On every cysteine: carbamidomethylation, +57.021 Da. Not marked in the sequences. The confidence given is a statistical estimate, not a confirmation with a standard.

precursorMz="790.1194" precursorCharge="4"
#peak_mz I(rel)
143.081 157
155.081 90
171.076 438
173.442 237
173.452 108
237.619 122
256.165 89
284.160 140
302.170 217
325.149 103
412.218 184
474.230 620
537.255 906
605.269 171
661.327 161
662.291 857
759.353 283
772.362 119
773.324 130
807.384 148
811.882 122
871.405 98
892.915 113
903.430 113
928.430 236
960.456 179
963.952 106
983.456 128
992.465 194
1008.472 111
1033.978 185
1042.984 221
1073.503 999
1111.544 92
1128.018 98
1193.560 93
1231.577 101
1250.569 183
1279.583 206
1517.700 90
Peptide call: GGAGP(+15.99)P(+15.99)GPEGGKGAAGPP(+15.99)GPP(+15.99)GAAGTP(+15.99)GLQGMP(+15.99)GER
Conf.: very low, 15%
Other candidates: GGAGPP(+15.99)GP(+15.99)EGGKGAAGPP(+15.99)GPP(+15.99)GAAGTP(+15.99)GLQGMP(+15.99)GER [very low, 15%]
The site of the modification is ambiguous.
Measured neutral mass: 3156.448 Da
Peak identities for the leading candidate: AA internal (143.08); GP internal (155.08); GP(+15.99) internal (171.08); y(4)^2 (237.62); P(+15.99)GL internal (284.16); GPP(+15.99)G internal (325.15); P(+15.99)GLQ internal (412.22); y(4) (474.23); y(10)^2 (537.26); y(5) (605.27); y(6) (662.29); b(19)^2 (759.35); y(16)^2 (772.36); y(7)-NH3 (773.32); y(17)-H2O^2 (811.88); b(22)^2 (892.92); y(8) (903.43); b(23)^2 (928.43); y(9) (960.46); b(24)^2 (963.95); b(25)-H2O^2 (983.46); b(25)^2 (992.47); b(26)-H2O^2 (1033.98); b(26)^2 (1042.98); y(10) (1073.50); b(28)^2 (1128.02); b(15) (1193.56); y(12) (1231.58); b(16) (1250.57); b(19) (1517.70)

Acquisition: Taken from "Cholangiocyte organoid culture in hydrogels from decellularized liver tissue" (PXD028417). Sample organism: Homo sapiens. Human intrahepatic cholangiocyte organoids were grown in hydrogels made from decellularized human liver extracellular matrix or in mouse tumor-derived basement membrane extract. Cells were labelled with heavy SILAC amino acids so that cell-produced proteins could be separated from hydrogel-derived ECM, and cell-free hydrogels served as negative controls. Digestion protease: trypsin. Setup: Orbitrap Fusion, HCD.